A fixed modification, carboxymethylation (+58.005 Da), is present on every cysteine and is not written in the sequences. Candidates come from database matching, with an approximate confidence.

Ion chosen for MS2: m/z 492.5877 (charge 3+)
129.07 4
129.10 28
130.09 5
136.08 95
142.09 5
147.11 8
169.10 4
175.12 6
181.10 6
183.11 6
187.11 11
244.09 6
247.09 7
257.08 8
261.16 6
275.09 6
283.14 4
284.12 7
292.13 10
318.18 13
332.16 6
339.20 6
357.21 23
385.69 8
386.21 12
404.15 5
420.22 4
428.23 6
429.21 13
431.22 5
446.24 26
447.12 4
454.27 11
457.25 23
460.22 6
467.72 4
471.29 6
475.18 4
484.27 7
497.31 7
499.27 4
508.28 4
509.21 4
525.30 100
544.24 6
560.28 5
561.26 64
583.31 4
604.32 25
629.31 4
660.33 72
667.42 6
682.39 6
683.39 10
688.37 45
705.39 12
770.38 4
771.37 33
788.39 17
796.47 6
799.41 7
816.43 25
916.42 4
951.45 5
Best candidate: KLDPAYQVDQGNK
Estimated confidence: very strong, 99%
Formula: C64H102N18O22; Precursor error: -0.2 ppm; Cleavages seen: 10 of 12; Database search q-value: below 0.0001
Ion assignments: 147.11 -> y1, 261.16 -> y2, 318.18 -> y3, 446.24 -> y4, 561.26 -> y5, 660.33 -> y6, 788.39 -> y7, 951.45 -> y8, 560.28 -> y10++, 357.21 -> b3, 454.27 -> b4, 525.30 -> b5, 688.37 -> b6, 816.43 -> b7, 129.10 -> y1-H2O, 130.09 -> y1-NH3, 428.23 -> y4-H2O, 429.21 -> y4-NH3, 544.24 -> y5-NH3, 770.38 -> y7-H2O, 771.37 -> y7-NH3, 385.69 -> y7-H2O++, 467.72 -> y8-NH3++, 339.20 -> b3-H2O, 799.41 -> b7-NH3, 497.31 -> a5, 169.10 -> internal-PA, 244.09 -> internal-DQ, 284.12 -> internal-DPA, 292.13 -> internal-YQ, 332.16 -> internal-PAY, 460.22 -> internal-PAYQ, 136.08 -> immonium Y

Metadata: The sample material stems from Sus scrofa. Cleaved with trypsin. The spectra were recorded on Orbitrap Fusion.